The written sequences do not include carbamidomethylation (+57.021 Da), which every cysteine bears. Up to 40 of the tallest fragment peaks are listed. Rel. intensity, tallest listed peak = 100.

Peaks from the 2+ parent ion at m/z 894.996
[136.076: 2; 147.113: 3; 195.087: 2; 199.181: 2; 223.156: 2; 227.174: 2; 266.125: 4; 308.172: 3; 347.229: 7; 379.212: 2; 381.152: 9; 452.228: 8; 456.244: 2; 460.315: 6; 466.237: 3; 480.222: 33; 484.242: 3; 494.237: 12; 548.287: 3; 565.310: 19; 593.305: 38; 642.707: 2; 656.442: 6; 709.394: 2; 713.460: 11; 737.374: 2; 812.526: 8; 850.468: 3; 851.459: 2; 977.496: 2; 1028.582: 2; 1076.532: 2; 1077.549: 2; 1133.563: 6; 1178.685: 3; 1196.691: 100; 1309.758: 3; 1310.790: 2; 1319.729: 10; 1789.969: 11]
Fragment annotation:
y12 1196.691
b6 593.305
b5 480.222
a6 565.310
y7 713.460
N(deam)AGH internal 381.152
a5 452.228
y8 812.526
y3 347.229
y4 460.315
b12 1133.563
y6 656.442
AGH internal 266.125
y12-H2O 1178.685
PATDV internal 484.242
GHI internal 308.172
y1 147.113
AGHI internal 379.212
b11 1076.532
GH internal 195.087
Best candidate: VN(deam)AGHIPATDVGPVISIK 0.90
Elemental formula: C80H133N21O25
Cleavages seen: 8 of 17
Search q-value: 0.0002
Taxon: Trichoplusia ni
Observed mass: 1787.977 Da

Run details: Organisms in this study: Spodoptera frugiperda and Trichoplusia ni. Conditions of this sample: strain: High Five; material: cells; extract: tryptic peptides, high pH reversed-phase prefractionated; method: MaxQuant Andromeda peak list, HCD FTMS. The sample was digested using trypsin. Multiply charged fragments may be listed at their singly charged m/z, since the data were charge-deconvoluted.